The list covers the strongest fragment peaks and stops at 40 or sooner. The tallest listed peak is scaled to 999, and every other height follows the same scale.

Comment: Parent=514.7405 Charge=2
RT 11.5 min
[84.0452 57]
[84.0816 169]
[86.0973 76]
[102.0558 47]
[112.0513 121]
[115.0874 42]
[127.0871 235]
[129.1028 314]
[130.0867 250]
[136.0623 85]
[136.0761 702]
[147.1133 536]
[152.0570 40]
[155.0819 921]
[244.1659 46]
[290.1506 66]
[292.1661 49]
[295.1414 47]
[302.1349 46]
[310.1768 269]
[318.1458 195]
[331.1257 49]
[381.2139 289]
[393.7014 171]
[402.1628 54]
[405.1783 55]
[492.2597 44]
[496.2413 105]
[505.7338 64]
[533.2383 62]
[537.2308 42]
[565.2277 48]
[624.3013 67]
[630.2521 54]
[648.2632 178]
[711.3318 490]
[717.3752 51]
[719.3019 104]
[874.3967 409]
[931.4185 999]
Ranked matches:
* PGYSQDAYK [confident]
Explained intensity: 88% | Species: Homo sapiens
Assigned peaks:
  931.42 y8
  155.08 b2
  136.08 immonium Y
  147.11 y1
  711.33 y6
  874.40 y7
  129.10 y1-H2O
  381.21 y3
  310.18 y2
  130.09 y1-NH3
  127.09 a2
  318.15 b3
  648.26 b6
  84.08 immonium K-NH3
  496.24 y4
  719.30 b7
  624.30 y5
  290.15 a3
  505.73 p-H2O++
  533.24 b5
  84.05 immonium Q-NH3
  405.18 b4
  402.16 int. SQDA
  630.25 b6-H2O
  331.13 int. SQD
  292.17 y2-H2O

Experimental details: The material is from Homo sapiens. Conditions of this sample: strain: A549; material: cells; treatment: TNF-alpha; extract: TiO2 phosphopeptide enrichment. How were the ions fragmented? By HCD.